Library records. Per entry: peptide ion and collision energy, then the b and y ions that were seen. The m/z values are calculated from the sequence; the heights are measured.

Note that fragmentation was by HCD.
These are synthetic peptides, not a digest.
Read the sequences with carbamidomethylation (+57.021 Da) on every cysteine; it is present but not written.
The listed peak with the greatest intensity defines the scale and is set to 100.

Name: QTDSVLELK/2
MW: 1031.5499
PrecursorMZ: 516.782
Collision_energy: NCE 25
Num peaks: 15
147.113 19 y1+
230.114 11 b2+
260.197 42 y2+
344.716 1 y6++
345.140 1 b3+
389.239 35 y3+
402.229 5 y7++
452.753 2 y8++
502.324 100 y4+
531.241 1 b5+
601.392 30 y5+
688.424 26 y6+
773.368 2 b7+
803.451 43 y7+
904.499 11 y8+

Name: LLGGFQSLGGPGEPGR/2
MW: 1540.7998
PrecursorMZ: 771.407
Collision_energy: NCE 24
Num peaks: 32
175.119 4 y1+
227.175 11 b2+
232.140 1 y2+
284.197 5 b3+
329.193 100 y3+
341.218 5 b4+
458.236 6 y4+
488.287 9 b5+
515.257 3 y5+
527.767 4 y11++
601.302 7 y12++
612.310 27 y6+
616.345 10 b6+
629.812 6 y13++
658.323 30 y14++
669.331 30 y7+
703.377 11 b7+
714.865 13 y15++
726.353 88 y8+
816.461 14 b8+
839.437 24 y9+
873.483 6 b9+
926.469 50 y10+
930.504 10 b10+
1054.528 26 y11+
1084.579 2 b12+
1201.596 8 y12+
1213.621 29 b13+
1258.617 6 y13+
1315.639 32 y14+
1367.695 1 b15+
1428.723 2 y15+

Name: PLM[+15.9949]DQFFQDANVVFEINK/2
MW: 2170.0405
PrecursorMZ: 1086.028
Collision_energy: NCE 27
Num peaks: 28
147.113 18 y1+
211.144 25 b2+
261.156 61 y2+
358.180 39 b3+
374.240 54 y3+
473.206 50 b4+
503.282 54 y4+
601.265 46 b5+
650.351 100 y5+
748.333 43 b6+
749.419 71 y6+
848.488 7 y7+
895.402 29 b7+
962.531 32 y8+
980.959 11 y16++
1023.460 29 b8+
1033.568 32 y9+
1138.487 21 b9+
1148.595 61 y10+
1276.653 61 y11+
1323.567 21 b11+
1422.636 43 b12+
1423.722 96 y12+
1521.704 39 b13+
1570.790 61 y13+
1698.849 21 y14+
1797.815 7 b15+
1813.875 29 y15+